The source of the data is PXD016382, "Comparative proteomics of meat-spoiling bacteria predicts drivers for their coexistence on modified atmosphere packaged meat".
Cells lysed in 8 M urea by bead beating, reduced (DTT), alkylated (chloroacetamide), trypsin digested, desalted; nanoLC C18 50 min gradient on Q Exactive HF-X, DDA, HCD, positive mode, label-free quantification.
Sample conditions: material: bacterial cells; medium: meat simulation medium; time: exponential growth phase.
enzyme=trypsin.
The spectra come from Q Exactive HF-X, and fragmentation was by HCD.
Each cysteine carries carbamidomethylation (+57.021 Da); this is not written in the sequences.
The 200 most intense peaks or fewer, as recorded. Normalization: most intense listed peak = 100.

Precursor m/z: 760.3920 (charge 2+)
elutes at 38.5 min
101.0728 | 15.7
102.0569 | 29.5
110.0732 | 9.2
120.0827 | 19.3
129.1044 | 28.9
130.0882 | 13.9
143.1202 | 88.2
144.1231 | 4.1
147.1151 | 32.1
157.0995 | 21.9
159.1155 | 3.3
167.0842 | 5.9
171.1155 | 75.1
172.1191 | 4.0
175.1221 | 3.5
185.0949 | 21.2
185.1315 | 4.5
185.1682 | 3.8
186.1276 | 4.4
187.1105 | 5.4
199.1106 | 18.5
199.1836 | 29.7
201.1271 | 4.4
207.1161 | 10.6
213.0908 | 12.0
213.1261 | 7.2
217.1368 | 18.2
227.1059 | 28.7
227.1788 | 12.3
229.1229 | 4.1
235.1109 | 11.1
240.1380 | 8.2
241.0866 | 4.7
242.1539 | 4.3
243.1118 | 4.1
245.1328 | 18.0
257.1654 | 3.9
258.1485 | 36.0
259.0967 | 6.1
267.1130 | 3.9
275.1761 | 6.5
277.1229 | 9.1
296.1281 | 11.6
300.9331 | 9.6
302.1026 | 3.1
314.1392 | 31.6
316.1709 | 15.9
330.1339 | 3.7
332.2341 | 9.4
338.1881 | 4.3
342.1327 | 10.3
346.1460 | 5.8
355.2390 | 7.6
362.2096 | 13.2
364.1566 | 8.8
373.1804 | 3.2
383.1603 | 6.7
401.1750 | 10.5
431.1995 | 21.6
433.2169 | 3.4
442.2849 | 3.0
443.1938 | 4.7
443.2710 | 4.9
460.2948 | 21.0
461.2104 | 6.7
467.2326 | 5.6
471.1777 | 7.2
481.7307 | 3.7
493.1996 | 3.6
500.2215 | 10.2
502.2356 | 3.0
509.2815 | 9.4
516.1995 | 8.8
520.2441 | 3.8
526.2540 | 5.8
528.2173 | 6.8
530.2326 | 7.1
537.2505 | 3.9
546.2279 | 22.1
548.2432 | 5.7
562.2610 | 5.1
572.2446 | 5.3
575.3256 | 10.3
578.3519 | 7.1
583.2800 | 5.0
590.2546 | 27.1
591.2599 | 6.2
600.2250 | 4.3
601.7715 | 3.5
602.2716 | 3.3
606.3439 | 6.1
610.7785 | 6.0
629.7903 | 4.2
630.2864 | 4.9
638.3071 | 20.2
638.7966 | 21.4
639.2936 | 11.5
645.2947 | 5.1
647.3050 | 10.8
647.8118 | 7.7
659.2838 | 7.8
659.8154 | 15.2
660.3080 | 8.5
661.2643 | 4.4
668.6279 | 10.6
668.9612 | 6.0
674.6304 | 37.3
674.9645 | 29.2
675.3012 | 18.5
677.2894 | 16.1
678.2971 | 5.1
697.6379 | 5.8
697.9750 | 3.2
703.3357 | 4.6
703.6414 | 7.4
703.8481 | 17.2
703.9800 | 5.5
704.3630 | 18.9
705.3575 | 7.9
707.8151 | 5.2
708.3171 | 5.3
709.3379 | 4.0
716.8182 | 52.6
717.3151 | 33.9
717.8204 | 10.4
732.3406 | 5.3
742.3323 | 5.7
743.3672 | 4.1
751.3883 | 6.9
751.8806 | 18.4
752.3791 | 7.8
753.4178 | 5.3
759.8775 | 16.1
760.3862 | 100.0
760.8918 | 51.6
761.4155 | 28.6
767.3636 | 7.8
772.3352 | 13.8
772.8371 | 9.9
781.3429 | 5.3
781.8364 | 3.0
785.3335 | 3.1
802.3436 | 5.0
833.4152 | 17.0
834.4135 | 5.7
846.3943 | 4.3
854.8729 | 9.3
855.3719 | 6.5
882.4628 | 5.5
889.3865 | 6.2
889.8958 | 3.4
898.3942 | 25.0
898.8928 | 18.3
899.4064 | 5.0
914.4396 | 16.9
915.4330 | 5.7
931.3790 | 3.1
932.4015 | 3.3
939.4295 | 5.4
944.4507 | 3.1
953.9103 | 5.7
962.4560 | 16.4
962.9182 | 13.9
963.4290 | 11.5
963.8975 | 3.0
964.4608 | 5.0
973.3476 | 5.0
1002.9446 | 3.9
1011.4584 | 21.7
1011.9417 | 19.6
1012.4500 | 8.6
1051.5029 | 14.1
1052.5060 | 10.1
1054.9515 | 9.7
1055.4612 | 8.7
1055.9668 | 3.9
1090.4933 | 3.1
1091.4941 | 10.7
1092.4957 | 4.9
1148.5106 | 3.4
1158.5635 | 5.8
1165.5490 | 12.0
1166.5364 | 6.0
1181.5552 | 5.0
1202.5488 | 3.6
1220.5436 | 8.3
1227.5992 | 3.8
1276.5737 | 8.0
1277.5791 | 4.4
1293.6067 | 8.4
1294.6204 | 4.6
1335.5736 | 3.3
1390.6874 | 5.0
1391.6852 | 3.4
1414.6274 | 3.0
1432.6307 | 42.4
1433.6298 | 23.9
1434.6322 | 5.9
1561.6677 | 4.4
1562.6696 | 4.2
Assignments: 147.12 [y1 +K], 275.18 [y2 +Q], 362.21 [y3 +S], 509.28 [y4 +F], 767.36 [y6 +EE], 914.44 [y7 +F], 1051.50 [y8 +H], 526.25 [y8++], 1165.55 [y9 +N], 583.28 [y9++], 1293.61 [y10 +Q], 647.31 [y10++], 703.85 [y11++ +I], 227.18 [b2 +II], 355.24 [b3 +Q], 606.34 [b5 +NH], 753.42 [b6 +F], 882.46 [b7 +E], 1158.56 [b9 +EF], 129.10 [y1-H2O], 130.09 [y1-NH3], 257.17 [y2-H2O], 258.15 [y2-NH3], 1148.51 [y9-NH3], 1276.57 [y10-NH3], 638.31 [y10-H2O++], 638.80 [y10-NH3++], 433.22 [b7-NH3++], 1227.60 [b10-H2O], 199.18 [a2], 578.35 [a5], 751.39 [parent-H2O++], 751.88 [parent-NH3++], 346.15 [int EFS-H2O], 364.16 [int EFS], 493.20 [int EEFS], 101.07 [immonium Q], 102.06 [immonium E], 110.07 [immonium H], 120.08 [immonium F], 639.29 [y10-NH3++ iso1], 647.81 [y10++ iso1], 752.38 [parent-NH3++ iso1], 1052.51 [y8 iso1], 1277.58 [y10-NH3 iso1], 1294.62 [y10 iso1]
Call: IIQNHFEEFSQK
Match confidence: confident, 99%
Chemical formula: C69H102N18O21
Bonds covered: 11 of 11
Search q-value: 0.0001
Protein match: RNA polymerase sigma-54 factor (rpoN, A0A1D2LU76)
Taxon: Brochothrix thermosphacta
Residues whose order the peaks leave open: none